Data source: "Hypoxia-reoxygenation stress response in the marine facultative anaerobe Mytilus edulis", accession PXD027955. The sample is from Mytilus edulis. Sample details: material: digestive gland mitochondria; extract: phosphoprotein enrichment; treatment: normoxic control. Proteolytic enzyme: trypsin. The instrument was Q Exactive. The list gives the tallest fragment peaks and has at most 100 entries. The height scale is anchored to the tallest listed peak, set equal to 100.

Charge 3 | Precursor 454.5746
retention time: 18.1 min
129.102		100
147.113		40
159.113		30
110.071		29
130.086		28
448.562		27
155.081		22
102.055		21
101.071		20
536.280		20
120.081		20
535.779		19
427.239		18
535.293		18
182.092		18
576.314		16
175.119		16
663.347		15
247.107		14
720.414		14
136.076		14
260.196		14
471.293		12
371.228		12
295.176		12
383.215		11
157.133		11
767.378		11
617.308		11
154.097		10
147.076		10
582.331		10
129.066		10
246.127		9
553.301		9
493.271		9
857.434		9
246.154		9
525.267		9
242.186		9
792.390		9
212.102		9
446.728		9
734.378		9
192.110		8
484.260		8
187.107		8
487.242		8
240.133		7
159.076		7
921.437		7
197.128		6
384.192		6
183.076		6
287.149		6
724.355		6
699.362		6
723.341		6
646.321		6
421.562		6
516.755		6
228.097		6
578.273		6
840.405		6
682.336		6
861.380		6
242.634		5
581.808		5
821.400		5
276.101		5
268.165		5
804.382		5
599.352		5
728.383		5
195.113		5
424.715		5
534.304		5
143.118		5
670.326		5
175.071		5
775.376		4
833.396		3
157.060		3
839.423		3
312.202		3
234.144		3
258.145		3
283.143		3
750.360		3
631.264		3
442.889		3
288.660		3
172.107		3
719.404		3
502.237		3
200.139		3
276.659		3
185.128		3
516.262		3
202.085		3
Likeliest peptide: QAIKEEQM[Oxidation]QIK [0.99]
PTMs: oxidation on M8
Formula: C57H100N16O20S
Monoisotopic mass: 1360.7021 Da
Precursor mass error: -0.1 ppm
Bonds covered: 8 of 10
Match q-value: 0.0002
From protein: FLOT (MEDL_56872, A0A8S3UFP1)
Stretches of unproven order: Q1-A2, M8-Q9
Peak labels: a1 101.071 | imm(E) 102.055 | y1-H2O 129.102 | y1-NH3 130.086 | y1 147.113 | a2 172.107 | b2-H2O 182.092 | b2-NH3 183.076 | y2-H2O 242.186 | y2 260.196 | b5-H2O++ 276.659 | b3-H2O 295.176 | y3-NH3 371.228 | y4-CH4SO 471.293 | y8-CH4SO++ 493.271 | y8-H2O++ 516.262 | y8-NH3++ 516.755 | y8++ 525.267 | y4 535.293 | b5-NH3 553.301 | y9++ 581.808 | y5-CH4SO 599.352 | y5-NH3 646.321 | y5 663.347 | b6-NH3 682.336 | b6 699.362 | y6 792.390 | y7-CH4SO 857.434 | y7 921.437